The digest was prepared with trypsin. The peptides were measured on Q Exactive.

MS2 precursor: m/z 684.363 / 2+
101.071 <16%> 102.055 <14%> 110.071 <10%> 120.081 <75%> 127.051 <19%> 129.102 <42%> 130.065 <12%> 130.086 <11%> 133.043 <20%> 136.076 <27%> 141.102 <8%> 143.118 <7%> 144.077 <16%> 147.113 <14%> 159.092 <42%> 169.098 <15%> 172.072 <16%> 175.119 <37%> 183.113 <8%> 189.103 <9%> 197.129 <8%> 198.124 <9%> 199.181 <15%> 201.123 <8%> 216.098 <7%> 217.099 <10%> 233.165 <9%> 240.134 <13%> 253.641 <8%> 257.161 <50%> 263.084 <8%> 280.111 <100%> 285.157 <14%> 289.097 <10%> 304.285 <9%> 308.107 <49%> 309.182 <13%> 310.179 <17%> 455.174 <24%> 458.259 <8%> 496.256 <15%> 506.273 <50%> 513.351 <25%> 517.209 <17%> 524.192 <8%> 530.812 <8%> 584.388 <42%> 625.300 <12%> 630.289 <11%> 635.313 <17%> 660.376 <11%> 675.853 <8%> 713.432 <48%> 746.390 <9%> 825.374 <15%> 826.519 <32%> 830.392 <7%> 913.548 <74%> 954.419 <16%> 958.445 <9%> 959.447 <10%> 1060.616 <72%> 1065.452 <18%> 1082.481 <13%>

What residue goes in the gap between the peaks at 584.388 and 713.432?
Observed difference: 129.044. Matching residue: glutamate (E). Residue mass: 129.043.

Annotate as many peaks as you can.
280.111 = a2 | 120.081 = imm. F | 913.548 = y8 | 1060.616 = y9 | 308.107 = b2 | 713.432 = y6 | 584.388 = y5 | 175.119 = y1 | 826.519 = y7 | 513.351 = y4 | 455.174 = b3 | 133.043 = a1 | 169.098 = int(AP) | 102.055 = imm. E | 530.812 = y9^2+ | 183.113 = int(SL-18) | 141.102 = int(AP-28) | 201.123 = int(SL) | 675.853 = p-17^2+ | 524.192 = b4-18

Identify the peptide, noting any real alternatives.
C(cam)FFSLEAPIKR
Match probability: 99%

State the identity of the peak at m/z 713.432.
At m/z 713.432 the ion is y6, which denotes the last 6 residues (EAPIKR), charge 1+.